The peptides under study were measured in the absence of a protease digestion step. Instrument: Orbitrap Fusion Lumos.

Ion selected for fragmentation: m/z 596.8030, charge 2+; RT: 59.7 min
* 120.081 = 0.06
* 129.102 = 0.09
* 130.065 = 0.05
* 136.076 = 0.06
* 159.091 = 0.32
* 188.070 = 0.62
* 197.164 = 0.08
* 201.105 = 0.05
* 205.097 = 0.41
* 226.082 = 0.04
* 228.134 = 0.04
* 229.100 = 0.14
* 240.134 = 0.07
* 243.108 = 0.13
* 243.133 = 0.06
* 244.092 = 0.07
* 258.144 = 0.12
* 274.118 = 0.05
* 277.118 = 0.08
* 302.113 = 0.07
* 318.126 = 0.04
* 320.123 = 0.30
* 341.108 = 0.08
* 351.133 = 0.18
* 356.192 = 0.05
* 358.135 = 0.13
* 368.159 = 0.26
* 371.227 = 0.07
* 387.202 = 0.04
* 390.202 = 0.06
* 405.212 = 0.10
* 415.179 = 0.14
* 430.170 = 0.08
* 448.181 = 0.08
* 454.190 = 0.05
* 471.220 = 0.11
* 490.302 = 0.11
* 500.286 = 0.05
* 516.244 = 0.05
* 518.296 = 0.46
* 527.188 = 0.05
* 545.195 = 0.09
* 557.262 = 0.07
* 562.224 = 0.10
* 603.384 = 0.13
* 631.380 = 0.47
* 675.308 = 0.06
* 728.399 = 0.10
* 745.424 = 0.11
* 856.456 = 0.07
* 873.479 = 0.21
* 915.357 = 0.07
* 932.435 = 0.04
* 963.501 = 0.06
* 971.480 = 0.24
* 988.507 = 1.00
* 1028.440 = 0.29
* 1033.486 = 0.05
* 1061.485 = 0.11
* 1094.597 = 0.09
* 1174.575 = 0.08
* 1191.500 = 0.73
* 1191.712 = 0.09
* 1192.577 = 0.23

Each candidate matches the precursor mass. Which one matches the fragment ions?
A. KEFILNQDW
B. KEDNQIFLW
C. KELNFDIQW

A, namely KEFILNQDW. Matched fragment ions of the b and y series: 12 for A, 3 for B and 4 for C.

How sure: 0.99
Ions assigned: immonium F at 120.081 | immonium W at 159.091 | y1 at 205.097 | internal LN at 228.134 | b2-H2O at 240.134 | internal NQ at 243.108 | internal QD at 244.092 | b2 at 258.144 | internal EF at 277.118 | y2-H2O at 302.113 | y2 at 320.123 | internal LNQ at 356.192 | internal NQD at 358.135 | b3-H2O at 387.202 | internal EFI at 390.202 | b3 at 405.212 | y3-H2O at 430.170 | y3 at 448.181 | internal LNQD at 471.220 | a4 at 490.302 | b4-H2O at 500.286 | b4 at 518.296 | y4-NH3 at 545.195 | y4 at 562.224 | a5 at 603.384 | b5 at 631.380 | y5 at 675.308 | b6-NH3 at 728.399 | b6 at 745.424 | b7-NH3 at 856.456 | b7 at 873.479 | b8-NH3 at 971.480 | b8 at 988.507